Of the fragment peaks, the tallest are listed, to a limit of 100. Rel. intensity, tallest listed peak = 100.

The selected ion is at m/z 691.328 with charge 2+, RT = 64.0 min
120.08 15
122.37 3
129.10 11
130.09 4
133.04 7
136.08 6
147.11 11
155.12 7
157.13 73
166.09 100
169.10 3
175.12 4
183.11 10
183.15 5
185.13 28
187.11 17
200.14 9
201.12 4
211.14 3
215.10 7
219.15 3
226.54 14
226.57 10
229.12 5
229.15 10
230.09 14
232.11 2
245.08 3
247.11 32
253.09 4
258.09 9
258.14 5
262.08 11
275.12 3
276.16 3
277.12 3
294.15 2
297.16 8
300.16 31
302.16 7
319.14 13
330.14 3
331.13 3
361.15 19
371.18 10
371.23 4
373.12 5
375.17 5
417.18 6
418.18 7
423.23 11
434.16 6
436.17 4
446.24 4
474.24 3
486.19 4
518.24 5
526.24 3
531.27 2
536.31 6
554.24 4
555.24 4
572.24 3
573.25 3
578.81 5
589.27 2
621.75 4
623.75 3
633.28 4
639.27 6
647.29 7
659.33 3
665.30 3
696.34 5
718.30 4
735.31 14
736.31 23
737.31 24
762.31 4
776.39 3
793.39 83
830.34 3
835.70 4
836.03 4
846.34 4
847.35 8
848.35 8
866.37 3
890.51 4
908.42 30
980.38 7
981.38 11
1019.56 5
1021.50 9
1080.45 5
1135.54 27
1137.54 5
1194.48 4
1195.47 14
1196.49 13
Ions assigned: y1 +K 147.11, y2 +E 276.16, y3 +F 423.23, y4 +L 536.31, y5 +C[Carbamidomethyl] 696.34, y6 +P 793.39, y7 +D 908.42, y8 +I 1021.50, y9 +N 1135.54, b2 +VM[Oxidation] 247.11, b3 +N 361.15, b4 +I 474.24, b5 +D 589.27, b7 +PC[Carbamidomethyl] 846.34, y1-H2O 129.10, y1-NH3 130.09, y2-H2O 258.14, y10-NH3^2 633.28, b2-CH4SO 183.11, b3-CH4SO 297.16, b5-NH3 572.24, a4 446.24, parent-CH4SO^2 659.33, int. PC[Carbamidomethyl]L 371.18, int. DPC[Carbamidomethyl] 373.12, int. M[Oxidation]NI 375.17, int. PC[Carbamidomethyl]LF 518.24, int. PC[Carbamidomethyl]LFE 647.29, imm F 120.08, imm C(cam) 133.04
Best hit: VM[Oxidation]NIDPC[Carbamidomethyl]LFEK
Confidence: 99%
Runners-up: nothing close
PTMs: oxidation on M2 and carbamidomethylation on C7; Chemical formula: C60H96N14O19S2; Theoretical neutral mass: 1380.6418 Da; Bond coverage: 9 of 10; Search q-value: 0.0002; Protein match: DUF4438 domain-containing protein (CBS1_09880, A0AAE5XDD6); Organism: Fervidobacterium changbaicum; Observed mass: 1380.641 Da; Residues the ladder does not order: V1-M2

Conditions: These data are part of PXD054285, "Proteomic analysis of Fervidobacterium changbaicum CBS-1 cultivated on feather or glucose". The sample material stems from Fervidobacterium changbaicum. The sample was digested using trypsin. Instrument used: Orbitrap Exploris 480.